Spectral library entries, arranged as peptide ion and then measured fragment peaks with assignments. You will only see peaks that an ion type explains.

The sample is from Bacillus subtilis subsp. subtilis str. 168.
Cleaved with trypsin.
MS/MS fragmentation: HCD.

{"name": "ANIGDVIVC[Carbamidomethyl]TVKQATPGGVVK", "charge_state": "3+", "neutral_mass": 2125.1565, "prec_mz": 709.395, "peak_list": [[101.071, 928, "Imm-Q"], [129.102, 6371, "y1-H2O"], [130.086, 1589, "y1-NH3"], [147.112, 1871, "y1"], [158.091, 1459, "a2"], [169.060, 3310, "b2-NH3"], [186.086, 9999, "b2"], [212.103, 1138, "PGG internal"], [246.180, 1866, "y2"], [272.123, 2558, "GDV internal"], [286.138, 1368, "IGD internal"], [311.170, 1752, "PGGV internal"], [385.206, 1969, "IGDV internal"], [454.187, 854, "b5-NH3"], [556.344, 4379, "y6"], [657.392, 1184, "y7"], [722.401, 1517, "y14(2+)"], [728.437, 1301, "y8"], [778.944, 1097, "y15(2+)"], [839.464, 821, "y9-NH3"], [856.480, 1323, "y9"], [914.495, 2110, "y18(2+)"], [984.578, 1815, "y10"], [1184.697, 864, "y12"], [1344.714, 1763, "y13"], [1443.797, 859, "y14"], [1444.794, 879, "y14 isotope"]]}
Match confidence: confident, 99%

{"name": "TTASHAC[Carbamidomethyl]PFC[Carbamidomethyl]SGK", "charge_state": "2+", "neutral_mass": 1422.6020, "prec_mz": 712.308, "peak_list": [[110.071, 3923, "Imm-H"], [129.102, 9999, "y1-H2O"], [130.086, 7306, "y1-NH3"], [147.112, 5980, "y1"], [185.091, 2725, "b2-H2O"], [204.134, 2295, "y2"], [256.128, 2231, "b3-H2O"], [291.166, 2955, "y3"], [480.221, 2484, "b5-H2O"], [569.263, 2317, "b6"], [695.313, 6486, "y6"], [729.291, 2077, "b7"], [855.342, 2147, "y7"], [926.387, 3707, "y8"]]}
Match confidence: confident, 99%

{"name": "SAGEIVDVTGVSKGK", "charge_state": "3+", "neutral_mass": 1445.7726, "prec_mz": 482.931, "peak_list": [[102.055, 1008, "Imm-E"], [129.065, 599, "AG internal"], [129.102, 5004, "y1-H2O"], [130.085, 233, "y1-NH3"], [131.081, 9999, "a2"], [141.065, 276, "b2-H2O"], [147.112, 429, "y1"], [159.075, 4943, "b2"], [185.163, 1533, "IV-CO internal"], [186.122, 719, "y2-H2O"], [187.070, 3523, "GE internal"], [187.107, 1656, "y2-NH3"], [198.123, 216, "SK-H2O internal"], [201.122, 507, "VT internal"], [204.133, 1576, "y2"], [213.158, 784, "IV internal"], [215.101, 1207, "VD internal"], [215.137, 854, "EI-CO internal"], [216.097, 1251, "b3"], [216.132, 2502, "SK internal"], [243.132, 502, "EI internal"], [258.106, 620, "AGE internal"], [300.154, 2318, "GEI internal"], [317.145, 471, "a4"], [327.127, 541, "b4-H2O"], [328.185, 893, "IVD internal"], [332.226, 1111, "y3"], [345.138, 1385, "b4"], [345.174, 293, "TGVS internal"], [371.188, 245, "AGEI internal"], [373.169, 557, "DVTG internal"], [419.259, 3122, "y4"], [440.210, 235, "b5-H2O"], [458.222, 556, "b5"], [495.280, 510, "y10(2+)"], [518.324, 896, "y5"], [575.348, 3449, "y6"], [676.396, 4738, "y7"], [775.462, 1769, "y8"], [890.489, 4152, "y9"], [989.556, 2445, "y10"]]}
Match confidence: confident, 99%

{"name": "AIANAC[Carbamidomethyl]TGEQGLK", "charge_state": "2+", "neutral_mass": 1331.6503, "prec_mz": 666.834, "peak_list": [[101.071, 702, "Imm-Q"], [129.102, 8222, "y1-H2O"], [130.086, 884, "y1-NH3"], [133.043, 747, "Imm-C(cam)"], [147.112, 1139, "y1"], [157.133, 9999, "a2"], [185.127, 6225, "b2"], [257.124, 2243, "ANA internal"], [317.218, 2136, "y3"], [353.180, 521, "b4-NH3"], [428.250, 760, "y4-NH3"], [445.272, 634, "y4"], [631.338, 2654, "y6"], [732.386, 4133, "y7"], [892.423, 3894, "y8"], [963.445, 3015, "y9"], [1077.495, 2076, "y10"], [1148.529, 2253, "y11"]]}
Match confidence: confident, 99%